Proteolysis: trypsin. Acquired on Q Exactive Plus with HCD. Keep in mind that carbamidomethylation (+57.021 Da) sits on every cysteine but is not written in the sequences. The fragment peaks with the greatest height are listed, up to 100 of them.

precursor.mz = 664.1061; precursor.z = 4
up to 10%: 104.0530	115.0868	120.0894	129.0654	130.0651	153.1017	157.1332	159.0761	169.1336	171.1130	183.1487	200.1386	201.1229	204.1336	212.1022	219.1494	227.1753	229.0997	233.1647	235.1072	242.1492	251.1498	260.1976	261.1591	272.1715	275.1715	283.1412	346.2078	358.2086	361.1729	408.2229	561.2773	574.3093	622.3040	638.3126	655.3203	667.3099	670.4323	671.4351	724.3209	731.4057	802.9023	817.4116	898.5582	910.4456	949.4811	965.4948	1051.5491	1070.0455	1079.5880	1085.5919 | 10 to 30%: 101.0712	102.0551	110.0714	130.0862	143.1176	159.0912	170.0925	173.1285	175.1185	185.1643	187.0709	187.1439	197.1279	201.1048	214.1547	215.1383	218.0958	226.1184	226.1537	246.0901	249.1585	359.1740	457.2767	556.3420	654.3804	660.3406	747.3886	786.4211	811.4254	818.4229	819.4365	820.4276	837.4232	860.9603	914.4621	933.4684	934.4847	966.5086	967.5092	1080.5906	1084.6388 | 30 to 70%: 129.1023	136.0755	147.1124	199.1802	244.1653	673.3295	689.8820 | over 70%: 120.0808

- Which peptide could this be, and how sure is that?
  #1 KPMSASALFVQDHRPQFLIENPK, probability 0.99

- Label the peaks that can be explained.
  m/z 101.0712: imm Q
m/z 102.0551: imm E
m/z 104.0530: imm M
m/z 110.0714: imm H
m/z 120.0808: imm F
m/z 129.1023: y1-H2O
m/z 130.0862: y1-NH3
m/z 147.1124: y1
m/z 226.1537: b2
m/z 244.1653: y2
m/z 358.2086: y3
m/z 574.3093: y14³⁺
m/z 638.3126: b12²⁺
m/z 655.3203: b7-H2O
m/z 673.3295: b7
m/z 689.8820: y11²⁺
m/z 747.3886: y12²⁺
m/z 786.4211: b8
m/z 802.9023: y13-NH3²⁺
m/z 811.4254: y13²⁺
m/z 860.9603: y14²⁺
m/z 933.4684: b9
m/z 934.4847: y15²⁺
m/z 1085.5919: y9

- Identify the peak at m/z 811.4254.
  The annotation at m/z 811.4254 is y13²⁺, which stands for the last 13 residues (QDHRPQFLIENPK), charge 2+.

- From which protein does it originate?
  PMS1 protein homolog 1 (PMS1, P54277), residues 573 to 595.

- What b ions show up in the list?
  b2, b7, b8, b9 and b12.

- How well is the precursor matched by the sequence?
  Computed m/z 664.1034, giving +4.0 ppm error.